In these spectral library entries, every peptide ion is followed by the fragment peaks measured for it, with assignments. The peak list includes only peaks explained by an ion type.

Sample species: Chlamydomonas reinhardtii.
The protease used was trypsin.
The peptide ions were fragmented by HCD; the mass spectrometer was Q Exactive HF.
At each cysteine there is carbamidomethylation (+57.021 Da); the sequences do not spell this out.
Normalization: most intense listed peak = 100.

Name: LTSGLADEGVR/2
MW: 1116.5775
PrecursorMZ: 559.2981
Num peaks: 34
143.1177 5 int. GL-CO
145.0607 5 int. SG
157.1339 3 int. LA-CO
158.0923 5 y1-NH3
161.0921 6 int. TS-CO
171.0764 6 int. TS-H2O
171.1130 4 int. GL
175.1191 27 y1
185.1288 7 int. LA
187.1441 69 a2
189.0868 5 int. TS
197.1284 25 b2-H2O
215.1392 28 b2
228.0968 8 int. TSG-H2O
240.1350 9 int. SGL-H2O
246.1075 8 int. TSG
258.1440 13 int. SGL
284.1603 8 b3-H2O
329.1841 2 int. SGLA
331.2075 23 y3
341.1813 4 b4-H2O
359.1923 6 b4
380.2025 3 y7(2+)
442.2435 3 y4-H2O
443.2230 5 y4-NH3
460.2512 48 y4
575.2789 27 y5
646.3154 59 y6
759.3966 13 y7
816.4205 31 y8
885.4368 4 y9-H2O
903.4531 100 y9
986.4846 4 y10-H2O
1004.5021 22 y10
Probability correct: 99%